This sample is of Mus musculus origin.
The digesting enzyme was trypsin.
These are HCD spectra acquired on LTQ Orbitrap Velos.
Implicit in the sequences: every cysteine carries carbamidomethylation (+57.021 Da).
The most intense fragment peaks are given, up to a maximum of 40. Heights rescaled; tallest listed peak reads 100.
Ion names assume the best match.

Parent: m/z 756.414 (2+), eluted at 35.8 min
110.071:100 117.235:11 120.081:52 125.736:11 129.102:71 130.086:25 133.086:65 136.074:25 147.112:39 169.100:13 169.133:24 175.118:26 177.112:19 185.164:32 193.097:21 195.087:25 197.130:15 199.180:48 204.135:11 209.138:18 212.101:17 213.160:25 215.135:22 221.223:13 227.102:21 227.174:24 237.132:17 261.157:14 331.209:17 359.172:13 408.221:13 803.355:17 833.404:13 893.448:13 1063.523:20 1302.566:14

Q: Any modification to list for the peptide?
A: Negative.

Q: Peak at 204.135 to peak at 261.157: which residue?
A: It works out to 57.022, which fits glycine (G) (residue mass 57.021).

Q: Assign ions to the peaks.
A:
147.112,y1 +K
204.135,y2 +G
261.157,y3 +G
408.221,y4 +F
893.448,y8
1063.523,y10 +GL
213.160,b2 +LV
129.102,y1-H2O
130.086,y1-NH3
185.164,a2
110.071,imm(H)
120.081,imm(F)

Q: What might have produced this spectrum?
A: LVVHGLLEDQFGGK - very high

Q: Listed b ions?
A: b2.